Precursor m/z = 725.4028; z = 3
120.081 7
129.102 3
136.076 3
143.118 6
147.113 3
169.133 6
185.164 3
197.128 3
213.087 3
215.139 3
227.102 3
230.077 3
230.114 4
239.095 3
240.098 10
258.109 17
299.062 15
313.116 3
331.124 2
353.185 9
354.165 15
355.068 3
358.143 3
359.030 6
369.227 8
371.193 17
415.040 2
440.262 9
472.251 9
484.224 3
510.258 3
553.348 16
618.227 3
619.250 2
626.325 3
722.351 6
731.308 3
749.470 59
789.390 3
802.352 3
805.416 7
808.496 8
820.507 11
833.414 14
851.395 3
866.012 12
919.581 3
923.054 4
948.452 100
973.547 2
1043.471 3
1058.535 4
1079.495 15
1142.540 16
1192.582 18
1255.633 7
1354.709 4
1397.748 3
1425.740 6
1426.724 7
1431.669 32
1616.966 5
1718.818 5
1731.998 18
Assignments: {"y7": 749.470, "b11": 1142.540, "y5": 553.348, "y17^2": 866.012, "y8": 820.507, "y4": 440.262, "y3": 369.227, "y16^2": 808.496, "b12": 1255.633, "b14": 1425.740, "b13": 1354.709, "b3-18": 313.116, "a14": 1397.748, "b10": 1043.471, "y9": 919.581, "b2": 230.077, "b3": 331.124}
Top candidate: DNTLDGGDRVVLVAPVLAPPR
Confidence in the match: very high
Modified residues: none | Formula: C95H160N28O30 | Calculated mass: 2173.1855 Da | Mass error: +0.5 ppm | Share of listed intensity explained: 29% | Bonds covered: 12 of 20 | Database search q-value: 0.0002 | Protein match: Glycine-rich protein DOT1-like (LOC113496710, A0A7E5VU01) | Location: 25-45 | Precursor neutral mass: 2173.187 Da | Order not shown by the fragments: D1-N2, G6-V10, P15-V16, P19-R21

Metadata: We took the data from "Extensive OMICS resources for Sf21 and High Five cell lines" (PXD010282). The study covers Spodoptera frugiperda and Trichoplusia ni. Sample conditions: strain: High Five; material: cells; extract: tryptic peptides, high pH reversed-phase prefractionated; method: MaxQuant Andromeda peak list, HCD FTMS. The protein sample was treated with trypsin for digestion. Peaks come from MaxQuant's processed lists, in which most multiply charged fragments are given as 1+.